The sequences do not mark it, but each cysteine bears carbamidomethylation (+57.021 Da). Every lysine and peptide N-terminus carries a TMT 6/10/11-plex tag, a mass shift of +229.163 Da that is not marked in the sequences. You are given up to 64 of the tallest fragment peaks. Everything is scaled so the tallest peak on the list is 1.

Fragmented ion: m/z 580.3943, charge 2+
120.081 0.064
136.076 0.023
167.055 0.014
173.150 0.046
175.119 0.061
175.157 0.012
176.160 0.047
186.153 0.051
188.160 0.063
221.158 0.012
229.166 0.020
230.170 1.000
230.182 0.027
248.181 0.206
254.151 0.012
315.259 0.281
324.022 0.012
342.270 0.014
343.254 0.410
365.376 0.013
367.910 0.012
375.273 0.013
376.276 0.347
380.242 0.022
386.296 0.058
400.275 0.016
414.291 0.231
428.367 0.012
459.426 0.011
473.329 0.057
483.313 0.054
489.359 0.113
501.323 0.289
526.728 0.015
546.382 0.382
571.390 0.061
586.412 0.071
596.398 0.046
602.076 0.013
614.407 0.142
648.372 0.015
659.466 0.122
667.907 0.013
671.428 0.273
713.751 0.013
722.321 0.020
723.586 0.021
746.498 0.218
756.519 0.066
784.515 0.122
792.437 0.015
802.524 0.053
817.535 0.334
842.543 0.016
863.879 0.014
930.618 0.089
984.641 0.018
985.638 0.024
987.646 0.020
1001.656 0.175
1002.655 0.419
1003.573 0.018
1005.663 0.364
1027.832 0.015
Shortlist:
1. LASLGLK (0.60)
2. LASLGIK (0.35)
Observed mass: 1158.774 Da
Fragment assignments for the leading candidate:
230.17	tag ion
315.26	a1
343.25	b1
376.28	y1
386.30	a2
414.29	b2
473.33	a3
483.31	b3-18
489.36	y2
501.32	b3
546.38	y3
571.39	p-18^2
586.41	a4
596.40	b4-18
614.41	b4
659.47	y4
671.43	b5
746.50	y5
756.52	a6
784.52	b6
817.54	y6

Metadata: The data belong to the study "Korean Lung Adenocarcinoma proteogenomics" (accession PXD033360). The sample was taken from Homo sapiens. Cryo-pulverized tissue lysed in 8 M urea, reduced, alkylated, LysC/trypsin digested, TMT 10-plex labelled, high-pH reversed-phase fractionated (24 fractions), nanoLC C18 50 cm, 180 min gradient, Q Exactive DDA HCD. Experimental condition: material: lung tissue; clinical group: never-smoker lung adenocarcinoma without EGFR or ALK alteration; extract: tryptic peptides, high-pH reversed-phase fraction, global proteome; fraction: 7. Digestion protease: trypsin. Tandem mass spectra were obtained on Q Exactive by means of HCD fragmentation.